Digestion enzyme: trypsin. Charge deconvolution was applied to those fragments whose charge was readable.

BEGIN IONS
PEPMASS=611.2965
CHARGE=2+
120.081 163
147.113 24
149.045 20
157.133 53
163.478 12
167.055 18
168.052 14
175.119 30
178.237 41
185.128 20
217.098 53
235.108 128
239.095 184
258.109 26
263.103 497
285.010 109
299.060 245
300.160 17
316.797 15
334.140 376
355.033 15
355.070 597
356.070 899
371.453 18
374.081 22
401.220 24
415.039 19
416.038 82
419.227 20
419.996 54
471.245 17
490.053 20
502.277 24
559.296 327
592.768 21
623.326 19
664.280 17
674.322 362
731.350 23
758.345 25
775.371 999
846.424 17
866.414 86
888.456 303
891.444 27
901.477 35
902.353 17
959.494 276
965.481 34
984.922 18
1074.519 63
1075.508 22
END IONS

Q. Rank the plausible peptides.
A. FDALTN[Deamidated]GAQQR [very high]

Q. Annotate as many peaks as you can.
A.
ion	m/z
imm. F	120.08
int(AL-CO)	157.13
y1	175.12
int(AL)	185.13
a2	235.11
b2	263.10
b3	334.14
y9-H2O^2	471.25
y4	502.28
y5	559.30
y6	674.32
y7-NH3	758.35
y7	775.37
y8	888.46
y9	959.49
y10	1074.52

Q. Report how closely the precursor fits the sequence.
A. The calculated m/z equals 611.2966; accordingly, the error equals -0.1 ppm.

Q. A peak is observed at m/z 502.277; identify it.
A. mz=502.277; ion=y4; description=the last 4 residues (AQQR), charge 1+